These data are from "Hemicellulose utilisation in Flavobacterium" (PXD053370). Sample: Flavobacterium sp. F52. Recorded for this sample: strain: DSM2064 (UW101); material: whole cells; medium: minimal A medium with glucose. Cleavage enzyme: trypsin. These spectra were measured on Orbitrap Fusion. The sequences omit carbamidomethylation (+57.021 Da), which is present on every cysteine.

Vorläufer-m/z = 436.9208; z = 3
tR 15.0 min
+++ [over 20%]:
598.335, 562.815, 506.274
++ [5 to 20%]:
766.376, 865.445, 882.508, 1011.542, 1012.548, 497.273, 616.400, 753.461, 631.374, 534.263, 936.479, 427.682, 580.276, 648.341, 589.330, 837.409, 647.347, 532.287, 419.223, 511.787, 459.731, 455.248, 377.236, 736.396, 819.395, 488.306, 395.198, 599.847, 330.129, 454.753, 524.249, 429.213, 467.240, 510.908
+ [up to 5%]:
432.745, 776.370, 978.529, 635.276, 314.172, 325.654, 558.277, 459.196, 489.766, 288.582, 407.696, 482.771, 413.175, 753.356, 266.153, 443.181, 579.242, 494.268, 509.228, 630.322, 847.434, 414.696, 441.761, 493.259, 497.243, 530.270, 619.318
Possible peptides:
  IAIEEHKEVIK: 99%
Monoisotopic mass: 1307.7449 Da | Precursor error: -3.3 ppm | Bonds covered: 7 of 10 | Precursor neutral mass: 1307.741 Da | Order taken from the database: E8-K11
Fragment ions: 314.172 int AIE, 377.236 y6²⁺, 432.745 y7-H2O²⁺, 467.240 b8-NH3²⁺, 488.306 y4, 494.268 int HKEV, 497.273 y8-H2O²⁺, 506.274 y8²⁺, 562.815 y9²⁺, 589.330 y10-H2O²⁺, 598.335 y10²⁺, 616.400 y5, 753.461 y6, 882.508 y7, 1011.542 y8, 1012.548 y8+i